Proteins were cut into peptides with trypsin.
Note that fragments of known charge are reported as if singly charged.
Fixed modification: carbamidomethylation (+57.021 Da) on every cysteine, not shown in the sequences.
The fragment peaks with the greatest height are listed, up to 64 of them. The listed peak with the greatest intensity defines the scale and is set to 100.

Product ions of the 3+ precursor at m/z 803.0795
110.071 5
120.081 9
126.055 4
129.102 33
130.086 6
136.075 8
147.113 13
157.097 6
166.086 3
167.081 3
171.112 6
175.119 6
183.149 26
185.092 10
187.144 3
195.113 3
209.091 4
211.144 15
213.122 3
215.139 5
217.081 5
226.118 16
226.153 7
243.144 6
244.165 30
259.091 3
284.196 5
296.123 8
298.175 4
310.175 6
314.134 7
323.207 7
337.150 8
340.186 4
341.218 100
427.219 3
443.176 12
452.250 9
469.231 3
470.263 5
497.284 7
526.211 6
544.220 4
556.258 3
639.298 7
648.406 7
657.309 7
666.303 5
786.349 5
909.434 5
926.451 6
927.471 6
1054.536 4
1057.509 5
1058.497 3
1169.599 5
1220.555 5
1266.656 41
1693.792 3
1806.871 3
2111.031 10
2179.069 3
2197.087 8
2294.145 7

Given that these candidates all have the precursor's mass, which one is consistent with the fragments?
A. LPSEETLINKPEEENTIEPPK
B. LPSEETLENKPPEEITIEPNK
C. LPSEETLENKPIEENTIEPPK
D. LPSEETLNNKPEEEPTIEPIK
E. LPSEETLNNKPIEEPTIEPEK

Candidate C, LPSEETLENKPIEENTIEPPK. Count of matched b and y ions: 13 for A, 10 for B, 15 for C, 8 for D and 8 for E.

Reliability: near certain
Peak identities:
341.22 → y3
1266.66 → y11
129.10 → y1-H2O
244.17 → y2
183.15 → a2
211.14 → b2
147.11 → y1
443.18 → PSEE internal
185.09 → PS internal
452.25 → y4-H2O
2197.09 → y19
296.12 → PSE-H2O internal
657.31 → b6
2294.15 → y20
314.13 → PSE internal
639.30 → b6-H2O
226.15 → y2-H2O
323.21 → y3-H2O
927.47 → y8
157.10 → PS-CO internal
171.11 → y3^2
130.09 → y1-NH3
243.14 → NK internal
1169.60 → y10
215.14 → TL internal
217.08 → SE internal
470.26 → y4
340.19 → PIE internal
298.18 → b3
544.22 → PSEET internal
187.14 → TL-CO internal
427.22 → b4
469.23 → PIEE internal
195.11 → PP internal
1806.87 → b16-H2O
2179.07 → y19-H2O
556.26 → b5
167.08 → PS-H2O internal
259.09 → EE internal